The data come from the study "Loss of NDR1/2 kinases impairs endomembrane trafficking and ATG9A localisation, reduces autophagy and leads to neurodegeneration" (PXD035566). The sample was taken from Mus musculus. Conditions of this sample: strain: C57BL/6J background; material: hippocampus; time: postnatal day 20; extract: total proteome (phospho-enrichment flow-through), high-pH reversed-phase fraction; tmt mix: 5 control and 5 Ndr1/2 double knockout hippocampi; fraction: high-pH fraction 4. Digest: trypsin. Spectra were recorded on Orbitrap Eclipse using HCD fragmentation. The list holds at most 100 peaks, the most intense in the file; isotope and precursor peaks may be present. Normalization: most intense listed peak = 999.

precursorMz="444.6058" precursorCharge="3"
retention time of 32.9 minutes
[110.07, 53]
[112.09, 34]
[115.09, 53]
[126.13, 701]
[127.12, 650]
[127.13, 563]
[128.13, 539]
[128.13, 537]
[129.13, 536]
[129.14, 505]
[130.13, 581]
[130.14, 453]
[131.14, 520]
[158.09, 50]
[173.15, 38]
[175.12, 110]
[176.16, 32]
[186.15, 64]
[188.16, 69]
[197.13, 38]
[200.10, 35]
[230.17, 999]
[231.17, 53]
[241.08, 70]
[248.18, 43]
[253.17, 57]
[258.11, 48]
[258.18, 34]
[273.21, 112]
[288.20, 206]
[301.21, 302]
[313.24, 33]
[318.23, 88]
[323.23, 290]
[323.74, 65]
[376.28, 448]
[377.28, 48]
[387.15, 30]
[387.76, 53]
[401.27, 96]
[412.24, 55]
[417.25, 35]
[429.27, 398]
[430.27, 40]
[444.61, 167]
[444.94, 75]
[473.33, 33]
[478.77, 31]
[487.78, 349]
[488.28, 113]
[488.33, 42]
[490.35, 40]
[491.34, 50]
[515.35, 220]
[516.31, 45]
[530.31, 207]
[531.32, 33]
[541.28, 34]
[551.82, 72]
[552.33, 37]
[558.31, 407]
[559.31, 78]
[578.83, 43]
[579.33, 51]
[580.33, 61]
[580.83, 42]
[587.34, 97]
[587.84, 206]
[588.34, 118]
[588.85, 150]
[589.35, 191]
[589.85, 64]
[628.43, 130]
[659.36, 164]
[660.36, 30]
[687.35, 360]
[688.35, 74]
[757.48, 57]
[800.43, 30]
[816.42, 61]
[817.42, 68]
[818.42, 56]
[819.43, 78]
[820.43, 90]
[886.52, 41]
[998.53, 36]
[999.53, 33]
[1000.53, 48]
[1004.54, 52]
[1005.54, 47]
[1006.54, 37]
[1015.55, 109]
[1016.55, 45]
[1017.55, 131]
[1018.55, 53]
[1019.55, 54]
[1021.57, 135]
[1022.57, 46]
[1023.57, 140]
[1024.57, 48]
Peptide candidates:
1) (tmt)-AQEELRK(tmt) - 60%
2) (tmt)-AQEEIRK(tmt) - 35%
Observed mass: 1330.796 Da
Matched peaks for the leading candidate: 112.09 immonium R-NH3 | 126.13 tag reporter | 127.12 tag reporter | 127.13 tag reporter | 128.13 tag reporter | 128.13 tag reporter | 129.13 tag reporter | 129.14 tag reporter | 130.13 tag reporter | 130.14 tag reporter | 131.14 tag reporter | 230.17 intact tag | 231.17 intact tag M+1 | 258.18 y2-NH3(2+) | 273.21 a1 | 301.21 b1 | 323.23 y3(2+) | 323.74 y3(2+) M+1 | 376.28 y1 | 377.28 y1 M+1 | 387.15 int. QEE | 387.76 y4(2+) | 401.27 a2 | 412.24 b2-NH3 | 429.27 b2 | 430.27 b2 M+1 | 444.61 precursor(3+) | 444.94 precursor(3+) M+1 | 478.77 b6(2+) | 515.35 y2-NH3 | 516.31 y6(2+) | 530.31 a3 | 531.32 a3 M+1 | 541.28 b3-NH3 | 558.31 b3 | 559.31 b3 M+1 | 628.43 y3-NH3 | 659.36 a4 | 660.36 a4 M+1 | 687.35 b4 | 688.35 b4 M+1 | 757.48 y4-NH3 | 800.43 b5 | 886.52 y5-NH3